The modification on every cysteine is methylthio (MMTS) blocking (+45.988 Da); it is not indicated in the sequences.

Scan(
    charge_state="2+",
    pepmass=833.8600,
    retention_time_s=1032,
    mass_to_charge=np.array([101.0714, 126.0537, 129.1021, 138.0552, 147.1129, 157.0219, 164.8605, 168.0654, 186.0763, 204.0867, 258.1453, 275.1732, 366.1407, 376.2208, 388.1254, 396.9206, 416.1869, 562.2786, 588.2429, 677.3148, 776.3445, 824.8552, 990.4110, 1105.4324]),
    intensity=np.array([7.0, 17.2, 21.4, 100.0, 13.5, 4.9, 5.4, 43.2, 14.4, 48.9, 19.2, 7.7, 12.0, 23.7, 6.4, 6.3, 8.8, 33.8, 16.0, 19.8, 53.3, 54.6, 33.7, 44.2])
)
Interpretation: DSGRGDSVSEN(deam)GETQK
Match confidence: 0.99
Formula: C63H103N21O32 | Theoretical neutral mass: 1665.7078 Da | Mass error: -1.4 ppm | Bond coverage: 8 of 15 | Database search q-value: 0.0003 | Species: Gallus gallus | Order not fixed by the main ion series: S2-R4, G5-D6, S7-E10, G12-E13
Fragment ions: {"101.0714": "immonium Q", "129.1021": "y1-H2O", "147.1129": "y1", "258.1453": "y2-NH3", "275.1732": "y2", "376.2208": "y3", "416.1869": "b4", "562.2786": "y5", "588.2429": "b6", "677.3148": "y6", "776.3445": "y15²⁺", "824.8552": "precursor-H2O²⁺", "990.4110": "b10", "1105.4324": "b11"}

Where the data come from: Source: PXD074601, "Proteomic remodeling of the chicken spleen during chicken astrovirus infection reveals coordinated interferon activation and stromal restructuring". Sample organism: Gallus gallus. Digest: trypsin. The mass spectrometer used for acquisition was Q Exactive.